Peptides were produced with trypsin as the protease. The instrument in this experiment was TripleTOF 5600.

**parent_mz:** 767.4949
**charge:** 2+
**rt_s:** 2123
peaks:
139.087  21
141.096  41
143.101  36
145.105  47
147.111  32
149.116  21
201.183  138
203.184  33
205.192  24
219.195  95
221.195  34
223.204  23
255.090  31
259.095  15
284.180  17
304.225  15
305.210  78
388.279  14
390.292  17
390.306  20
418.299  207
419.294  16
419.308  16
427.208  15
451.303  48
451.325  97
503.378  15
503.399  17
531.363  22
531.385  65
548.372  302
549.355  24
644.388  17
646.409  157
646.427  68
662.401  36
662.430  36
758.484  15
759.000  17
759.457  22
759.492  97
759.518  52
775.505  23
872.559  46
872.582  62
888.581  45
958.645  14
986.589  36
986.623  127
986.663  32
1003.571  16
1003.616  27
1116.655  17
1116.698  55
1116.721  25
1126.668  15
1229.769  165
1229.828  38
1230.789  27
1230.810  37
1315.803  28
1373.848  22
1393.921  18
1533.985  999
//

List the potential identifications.
[+304.2054]-LIDILNPK[+304.2054]
Probability: 0.99

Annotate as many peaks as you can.
a1 at 390.306, b1 at 418.299, y1 at 451.325, a2 at 503.378, b2 at 531.385, y2 at 548.372, b3 at 646.409, p-H2O²⁺ at 758.484, b4 at 759.492, y4 at 775.505, b5 at 872.582, y5 at 888.581, y6-NH3 at 986.589, b6 at 986.623, y6 at 1003.616, y7 at 1116.698, p at 1533.985

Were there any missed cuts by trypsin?
No missed sites.

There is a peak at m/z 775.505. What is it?
You are looking at y4 at m/z 775.505, which corresponds to the last 4 residues (LNPK), charge 1+.

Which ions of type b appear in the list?
b1, b2, b3, b4, b5 and b6.